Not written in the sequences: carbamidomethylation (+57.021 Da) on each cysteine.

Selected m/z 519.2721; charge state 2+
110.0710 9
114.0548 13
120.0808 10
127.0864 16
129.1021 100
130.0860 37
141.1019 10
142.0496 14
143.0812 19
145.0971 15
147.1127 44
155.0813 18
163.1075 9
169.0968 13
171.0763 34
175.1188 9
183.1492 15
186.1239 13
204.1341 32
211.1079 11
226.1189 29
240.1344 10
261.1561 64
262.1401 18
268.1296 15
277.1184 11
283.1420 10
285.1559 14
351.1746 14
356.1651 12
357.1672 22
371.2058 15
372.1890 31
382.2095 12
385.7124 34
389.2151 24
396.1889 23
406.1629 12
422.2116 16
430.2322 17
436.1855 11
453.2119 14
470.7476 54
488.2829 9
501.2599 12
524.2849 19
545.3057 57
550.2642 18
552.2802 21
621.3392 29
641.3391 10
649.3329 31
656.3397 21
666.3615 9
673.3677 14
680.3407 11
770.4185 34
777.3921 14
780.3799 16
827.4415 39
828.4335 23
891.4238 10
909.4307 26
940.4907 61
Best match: KHDLEGPNK, weak or KRSYSPDGK, very weak
The fragments do not clearly separate these candidates.
Precursor neutral mass: 1036.530 Da
Ion assignments (first sequence): 110.0710 (Imm-H), 129.1021 (y1-H2O), 130.0860 (y1-NH3), 147.1127 (y1), 261.1561 (y2), 680.3407 (b6), 777.3921 (b7), 891.4238 (b8), 909.4307 (y8)

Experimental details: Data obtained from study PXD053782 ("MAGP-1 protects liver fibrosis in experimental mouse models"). Sample source (organism): Mus musculus. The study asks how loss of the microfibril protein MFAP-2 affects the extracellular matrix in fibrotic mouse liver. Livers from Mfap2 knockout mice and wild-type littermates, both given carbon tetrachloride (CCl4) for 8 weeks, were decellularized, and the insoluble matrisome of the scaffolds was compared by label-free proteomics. Experimental condition: material: liver extracellular matrix scaffold; genotype: wild type (Mfap2+/+ littermate); treatment: carbon tetrachloride (CCl4) injection; time: 8 weeks of CCl4; extract: decellularized insoluble matrix, in-solution digest. Enzyme: trypsin. Spectra were recorded on LTQ Orbitrap Elite using HCD fragmentation.